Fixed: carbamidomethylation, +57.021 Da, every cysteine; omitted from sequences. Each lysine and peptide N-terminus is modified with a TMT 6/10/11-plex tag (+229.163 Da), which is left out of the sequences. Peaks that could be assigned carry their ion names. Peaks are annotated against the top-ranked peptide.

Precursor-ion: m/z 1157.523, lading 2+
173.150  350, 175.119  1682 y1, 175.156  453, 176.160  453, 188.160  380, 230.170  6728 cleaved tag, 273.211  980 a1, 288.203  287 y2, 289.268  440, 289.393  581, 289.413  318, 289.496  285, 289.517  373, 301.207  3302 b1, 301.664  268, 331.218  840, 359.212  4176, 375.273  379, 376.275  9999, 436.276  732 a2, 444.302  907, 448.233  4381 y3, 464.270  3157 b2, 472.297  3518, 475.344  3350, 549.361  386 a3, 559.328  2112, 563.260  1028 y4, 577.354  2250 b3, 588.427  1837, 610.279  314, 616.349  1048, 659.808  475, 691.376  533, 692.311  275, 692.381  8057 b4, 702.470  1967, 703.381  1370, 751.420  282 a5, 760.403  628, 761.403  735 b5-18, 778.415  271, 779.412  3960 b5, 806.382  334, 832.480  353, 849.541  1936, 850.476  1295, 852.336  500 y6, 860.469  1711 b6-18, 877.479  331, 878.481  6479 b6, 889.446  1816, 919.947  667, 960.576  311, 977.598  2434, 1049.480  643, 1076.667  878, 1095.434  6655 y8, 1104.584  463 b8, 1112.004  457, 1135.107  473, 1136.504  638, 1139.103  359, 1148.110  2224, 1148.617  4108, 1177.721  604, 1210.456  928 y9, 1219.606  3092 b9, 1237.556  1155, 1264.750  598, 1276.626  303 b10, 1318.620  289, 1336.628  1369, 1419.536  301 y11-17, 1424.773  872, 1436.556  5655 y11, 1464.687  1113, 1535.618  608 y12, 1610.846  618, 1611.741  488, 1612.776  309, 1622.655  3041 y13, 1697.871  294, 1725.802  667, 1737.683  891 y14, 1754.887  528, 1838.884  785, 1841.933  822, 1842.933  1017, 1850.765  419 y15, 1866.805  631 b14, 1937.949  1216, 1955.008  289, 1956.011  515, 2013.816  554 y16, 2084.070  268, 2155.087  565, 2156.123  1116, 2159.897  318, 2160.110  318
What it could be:
1. AYLDSVPEDGWCEDCLR | 99%
PTMs: only the fixed ones
Theoretical neutral mass: 2313.0245 Da
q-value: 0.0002
Protein: Histidine--tRNA ligase (hisS, A0ABX6NHJ6)
Location: 182-198
Observed mass: 2313.031 Da
Residues the ladder does not order: P7-E8, C12-E13
Likely also present: EISGSGECSTVQFNLVK (2+), giving y1 376.275, b2 472.297, y2 475.344, b3 559.328, y3 588.427, b4 616.349, y4 702.470, b5 703.381, b6 760.403, y5 849.541, b7 889.446, y6 977.598, b8 1049.480, y7 1076.667, b9 1136.504, b10 1237.556, y9 1264.750, b11 1336.628, y10 1424.773, b12 1464.687, y12 1610.846, b13 1611.741, y13 1697.871, b14 1725.802, y14 1754.887, b15 1838.884, y15 1841.933, b16 1937.949, y16 1955.008

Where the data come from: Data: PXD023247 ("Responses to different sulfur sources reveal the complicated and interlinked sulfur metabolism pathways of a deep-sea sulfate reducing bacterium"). Species: Oceanidesulfovibrio marinus. Sample conditions: run type: fraction series; strain: CS1; material: cells. The digesting enzyme was trypsin. The instrument in this experiment was Q Exactive Plus; ions were fragmented by HCD.